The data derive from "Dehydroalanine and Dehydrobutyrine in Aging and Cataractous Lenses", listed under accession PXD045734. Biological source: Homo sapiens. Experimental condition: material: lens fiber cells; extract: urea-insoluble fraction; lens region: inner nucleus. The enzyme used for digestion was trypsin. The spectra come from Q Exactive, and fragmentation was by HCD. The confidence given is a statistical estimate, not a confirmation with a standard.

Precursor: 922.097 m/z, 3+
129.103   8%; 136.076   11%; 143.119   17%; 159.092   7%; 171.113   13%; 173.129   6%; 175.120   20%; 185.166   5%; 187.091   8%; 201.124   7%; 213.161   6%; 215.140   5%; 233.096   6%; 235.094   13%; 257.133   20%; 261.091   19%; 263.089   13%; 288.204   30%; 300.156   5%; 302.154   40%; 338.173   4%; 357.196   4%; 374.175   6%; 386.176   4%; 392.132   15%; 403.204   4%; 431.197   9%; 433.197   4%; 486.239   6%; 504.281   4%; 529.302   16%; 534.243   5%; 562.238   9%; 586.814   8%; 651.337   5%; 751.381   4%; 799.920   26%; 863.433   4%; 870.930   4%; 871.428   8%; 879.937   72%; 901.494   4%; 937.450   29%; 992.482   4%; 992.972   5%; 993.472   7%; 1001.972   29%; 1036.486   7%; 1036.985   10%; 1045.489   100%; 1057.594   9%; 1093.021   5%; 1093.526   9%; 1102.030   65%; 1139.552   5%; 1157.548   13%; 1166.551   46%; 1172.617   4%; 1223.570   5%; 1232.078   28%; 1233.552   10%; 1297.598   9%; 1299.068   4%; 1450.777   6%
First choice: GLMMELSEDC[Carbamidomethyl]PSIQ[Deamidated]DRFHLSEIR (secure)
Modifications: carbamidomethylation on C10 and deamidation on Q14 | Elemental formula: C116H186N32O40S3 | Calculated mass: 2763.2666 Da | Cleavages seen: 16 of 22 | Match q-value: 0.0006 | From protein: Gamma-crystallin C (CRYGC, P07315) | Protein positions: 100-122 | Protein's organism: Homo sapiens | Precursor neutral mass: 2763.269 Da
Ions assigned: {"175.120": "y(1)", "288.204": "y(2)", "504.281": "y(4)", "901.494": "y(7)", "1057.594": "y(8)", "529.302": "y(8)^2", "1172.617": "y(9)", "586.814": "y(9)^2", "651.337": "y(10)^2", "799.920": "y(13)^2", "879.937": "y(14)^2", "937.450": "y(15)^2", "1001.972": "y(16)^2", "1045.489": "y(17)^2", "1102.030": "y(18)^2", "1166.551": "y(19)^2", "1232.078": "y(20)^2", "1297.598": "y(21)^2", "171.113": "b(2)", "302.154": "b(3)", "433.197": "b(4)", "562.238": "b(5)", "870.930": "y(14)-H2O^2", "871.428": "y(14)-NH3^2", "992.972": "y(16)-H2O^2", "1036.486": "y(17)-H2O^2", "1093.021": "y(18)-H2O^2", "1093.526": "y(18)-NH3^2", "1157.548": "y(19)-H2O^2", "1223.570": "y(20)-NH3^2", "143.119": "a(2)", "534.243": "a(5)", "173.129": "int(LS-CO)", "201.124": "int(LS)", "233.096": "int(ME-CO)", "235.094": "int(MM-CO)", "261.091": "int(ME)", "263.089": "int(MM)", "374.175": "int(MEL)", "392.132": "int(MME)", "993.472": "y(16)-H2O^2 13C", "1036.985": "y(17)-H2O^2 13C"}